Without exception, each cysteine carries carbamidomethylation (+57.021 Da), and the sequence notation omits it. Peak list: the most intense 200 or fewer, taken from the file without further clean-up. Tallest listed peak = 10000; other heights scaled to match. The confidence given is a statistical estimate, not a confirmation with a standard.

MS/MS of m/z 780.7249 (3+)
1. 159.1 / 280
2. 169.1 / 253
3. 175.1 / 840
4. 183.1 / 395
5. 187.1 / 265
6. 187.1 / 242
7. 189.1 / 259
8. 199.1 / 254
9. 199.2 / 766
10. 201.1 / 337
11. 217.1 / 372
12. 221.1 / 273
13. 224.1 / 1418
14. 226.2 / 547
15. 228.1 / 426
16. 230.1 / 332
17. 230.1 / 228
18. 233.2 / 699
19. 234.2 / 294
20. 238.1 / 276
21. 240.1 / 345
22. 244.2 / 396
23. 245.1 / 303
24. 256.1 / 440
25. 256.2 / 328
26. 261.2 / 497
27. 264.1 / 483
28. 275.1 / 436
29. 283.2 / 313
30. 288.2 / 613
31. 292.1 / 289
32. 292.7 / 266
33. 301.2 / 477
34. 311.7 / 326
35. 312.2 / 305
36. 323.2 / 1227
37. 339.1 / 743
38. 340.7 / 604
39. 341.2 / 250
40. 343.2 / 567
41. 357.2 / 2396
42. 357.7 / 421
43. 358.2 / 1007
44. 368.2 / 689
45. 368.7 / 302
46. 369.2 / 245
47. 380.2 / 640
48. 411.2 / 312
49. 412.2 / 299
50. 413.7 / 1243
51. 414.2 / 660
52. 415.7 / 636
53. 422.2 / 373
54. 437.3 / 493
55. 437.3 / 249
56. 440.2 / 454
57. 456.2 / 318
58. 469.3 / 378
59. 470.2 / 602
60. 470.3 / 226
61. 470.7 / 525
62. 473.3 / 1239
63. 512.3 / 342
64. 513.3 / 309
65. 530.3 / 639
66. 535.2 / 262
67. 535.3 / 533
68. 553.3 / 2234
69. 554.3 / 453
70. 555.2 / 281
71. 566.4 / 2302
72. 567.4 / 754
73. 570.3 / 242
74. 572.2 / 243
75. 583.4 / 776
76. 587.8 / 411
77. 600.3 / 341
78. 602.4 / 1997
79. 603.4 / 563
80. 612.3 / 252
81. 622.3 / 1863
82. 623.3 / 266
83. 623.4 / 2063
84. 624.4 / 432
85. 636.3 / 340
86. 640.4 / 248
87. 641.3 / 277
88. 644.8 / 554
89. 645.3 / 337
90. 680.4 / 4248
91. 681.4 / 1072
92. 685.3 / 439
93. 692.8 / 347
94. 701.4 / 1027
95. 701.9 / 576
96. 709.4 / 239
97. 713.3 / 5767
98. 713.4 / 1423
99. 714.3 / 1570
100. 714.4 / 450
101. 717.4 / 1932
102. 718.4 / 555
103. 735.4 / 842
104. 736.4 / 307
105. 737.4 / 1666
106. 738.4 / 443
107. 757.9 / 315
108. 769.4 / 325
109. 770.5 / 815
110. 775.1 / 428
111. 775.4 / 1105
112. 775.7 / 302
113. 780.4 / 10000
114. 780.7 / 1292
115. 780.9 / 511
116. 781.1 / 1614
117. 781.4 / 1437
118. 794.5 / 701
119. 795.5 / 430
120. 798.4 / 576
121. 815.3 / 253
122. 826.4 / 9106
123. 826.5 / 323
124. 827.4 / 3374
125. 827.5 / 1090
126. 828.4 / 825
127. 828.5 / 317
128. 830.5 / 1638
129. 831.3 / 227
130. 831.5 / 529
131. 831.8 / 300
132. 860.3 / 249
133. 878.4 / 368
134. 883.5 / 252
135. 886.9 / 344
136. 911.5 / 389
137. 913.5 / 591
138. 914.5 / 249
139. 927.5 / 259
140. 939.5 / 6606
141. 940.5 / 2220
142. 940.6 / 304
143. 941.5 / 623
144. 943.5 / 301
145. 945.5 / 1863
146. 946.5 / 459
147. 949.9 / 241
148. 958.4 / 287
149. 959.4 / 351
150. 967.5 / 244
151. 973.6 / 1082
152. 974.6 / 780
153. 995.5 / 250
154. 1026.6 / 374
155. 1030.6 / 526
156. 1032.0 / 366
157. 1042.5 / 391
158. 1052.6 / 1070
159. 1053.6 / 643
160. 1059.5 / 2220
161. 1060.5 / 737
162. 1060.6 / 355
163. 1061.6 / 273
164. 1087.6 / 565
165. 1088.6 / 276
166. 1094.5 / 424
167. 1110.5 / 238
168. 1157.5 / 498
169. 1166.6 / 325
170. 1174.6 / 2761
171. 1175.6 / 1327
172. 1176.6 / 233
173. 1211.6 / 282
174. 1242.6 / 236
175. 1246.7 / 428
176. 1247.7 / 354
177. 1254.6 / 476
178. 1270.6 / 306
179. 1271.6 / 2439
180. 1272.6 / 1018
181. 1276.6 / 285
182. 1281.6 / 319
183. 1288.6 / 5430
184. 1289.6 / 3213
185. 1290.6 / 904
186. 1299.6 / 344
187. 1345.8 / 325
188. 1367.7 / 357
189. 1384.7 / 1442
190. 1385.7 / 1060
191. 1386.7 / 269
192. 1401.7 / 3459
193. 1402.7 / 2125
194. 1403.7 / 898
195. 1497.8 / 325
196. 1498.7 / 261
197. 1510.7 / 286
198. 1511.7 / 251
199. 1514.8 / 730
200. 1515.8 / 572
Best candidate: IFYKCNILNSNFTLS[Phospho]ALNK 65%; IFYKCNILNSNFT[Phospho]LSALNK 25%
The site of the modification is ambiguous.
Precursor neutral mass: 2339.153 Da
Annotation for the leading candidate:
* 612.3 = y5
* 973.6 = y8
* 1174.6 = y10
* 1288.6 = y11
* 1401.7 = y12
* 701.4 = y12²⁺
* 939.5 = b7
* 1052.6 = b8
* 1166.6 = b9
* 1367.7 = b11
* 1271.6 = y11-NH3
* 1384.7 = y12-NH3
* 233.2 = a2
* 357.2 = b5²⁺ or y3-NH3
* 413.7 = b6²⁺ or y7²⁺
* 826.4 = y7 or b6
* 940.5 = b7+i
* 974.6 = y8+i
* 1053.6 = b8+i
* 1175.6 = y10+i
* 1272.6 = y11-NH3+i
* 1289.6 = y11+i
* 1385.7 = y12-NH3+i
* 1402.7 = y12+i

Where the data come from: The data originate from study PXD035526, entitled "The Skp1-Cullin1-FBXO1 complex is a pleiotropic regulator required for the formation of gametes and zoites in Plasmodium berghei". The sample comes from Plasmodium berghei anka. The sample: strain: ANKA; extract: anti-HA co-immunoprecipitation. MS2 resolution: low (0.5 m/z tolerance).